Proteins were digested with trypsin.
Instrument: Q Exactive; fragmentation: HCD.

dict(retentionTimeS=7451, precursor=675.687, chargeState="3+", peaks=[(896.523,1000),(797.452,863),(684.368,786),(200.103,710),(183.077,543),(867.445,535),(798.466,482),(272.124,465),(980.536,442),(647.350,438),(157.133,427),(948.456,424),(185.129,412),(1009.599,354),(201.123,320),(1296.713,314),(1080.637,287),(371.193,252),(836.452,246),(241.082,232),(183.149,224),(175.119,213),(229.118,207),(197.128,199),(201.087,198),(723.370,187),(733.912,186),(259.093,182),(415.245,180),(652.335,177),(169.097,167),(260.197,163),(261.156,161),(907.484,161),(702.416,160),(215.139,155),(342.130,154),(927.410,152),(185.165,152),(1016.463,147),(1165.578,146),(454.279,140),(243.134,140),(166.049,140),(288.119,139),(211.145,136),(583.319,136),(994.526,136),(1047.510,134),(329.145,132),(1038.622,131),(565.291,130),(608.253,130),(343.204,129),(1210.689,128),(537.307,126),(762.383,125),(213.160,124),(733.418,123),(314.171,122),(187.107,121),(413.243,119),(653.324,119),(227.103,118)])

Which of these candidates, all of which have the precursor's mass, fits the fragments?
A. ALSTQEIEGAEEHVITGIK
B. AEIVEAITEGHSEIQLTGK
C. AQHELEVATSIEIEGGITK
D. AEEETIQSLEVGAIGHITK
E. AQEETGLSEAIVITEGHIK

Answer: E

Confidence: firm
Identified fragments: 896.523: y8; 797.452: y7; 684.368: y6; 200.103: b2; 183.077: b2-NH3; 1009.599: y9; 1296.713: y12; 1080.637: y10; 733.912: y14++; 260.197: y2; 927.410: b9-H2O; 1016.463: b10; 454.279: y4; 288.119: ETG internal; 583.319: y5; 329.145: b3; 314.171: EAI internal